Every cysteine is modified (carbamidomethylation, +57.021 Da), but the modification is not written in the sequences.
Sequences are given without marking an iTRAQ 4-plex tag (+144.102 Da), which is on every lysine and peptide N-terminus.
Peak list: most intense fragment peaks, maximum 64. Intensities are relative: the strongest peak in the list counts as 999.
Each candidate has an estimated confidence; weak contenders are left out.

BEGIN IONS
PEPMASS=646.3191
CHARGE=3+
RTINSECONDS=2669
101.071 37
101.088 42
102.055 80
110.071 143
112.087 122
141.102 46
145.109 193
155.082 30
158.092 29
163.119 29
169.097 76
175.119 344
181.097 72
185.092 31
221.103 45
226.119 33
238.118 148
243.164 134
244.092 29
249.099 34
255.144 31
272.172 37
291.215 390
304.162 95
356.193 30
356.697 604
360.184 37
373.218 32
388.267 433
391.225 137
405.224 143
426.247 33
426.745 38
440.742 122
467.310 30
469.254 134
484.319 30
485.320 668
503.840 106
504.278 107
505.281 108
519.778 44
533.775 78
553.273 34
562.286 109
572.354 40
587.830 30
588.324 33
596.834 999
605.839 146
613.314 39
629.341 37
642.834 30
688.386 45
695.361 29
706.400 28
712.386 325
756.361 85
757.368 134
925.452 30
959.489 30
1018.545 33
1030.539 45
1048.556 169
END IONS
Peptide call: SRSPGT[Phospho]PAGEGSGSPPK, 95%
Modified residues: phosphorylation on T6 | Molecular formula: C72[13C]6H130N23[15N]2O30P | Mass error: +3.1 ppm | Intensity explained: 51% | Cleavages seen: 5 of 16 | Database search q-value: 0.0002 | Protein match: Alpha-adducin (Add1, Q9QYC0) | Residues: 353-369 | Taxon: Mus musculus | Measured neutral mass: 1935.935 Da | Stretches of unproven order: S1-A8, G9-G13
Interpreted peaks: immonium E at 102.055, immonium R-NH3 at 112.087, internal PA-CO at 141.102, tag ion at 145.109, internal PG at 155.082, internal PA at 169.097, internal SP at 185.092, internal PAG at 226.119, y(3)(2+) at 243.164, internal GEG at 244.092, y(1) at 291.215, b(6)-H3PO4(2+) at 356.697, y(2) at 388.267, b(7)-H3PO4(2+) at 405.224, b(8)-H3PO4(2+) at 440.742, y(3)-H2O at 467.310, b(9)-H3PO4(2+) at 469.254, y(3) at 485.320, b(10)-H3PO4(2+) at 533.775, b(11)-H3PO4(2+) at 562.286, y(4) at 572.354, b(6)-H3PO4 at 712.386, y(9) at 959.489

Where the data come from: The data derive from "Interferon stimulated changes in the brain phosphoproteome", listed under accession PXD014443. Species sampled: Mus musculus. The sample: material: primary astrocytes; extract: singly phosphorylated peptides; fraction: 2. The peptides come from proteins digested with trypsin. Acquisition instrument: Q Exactive.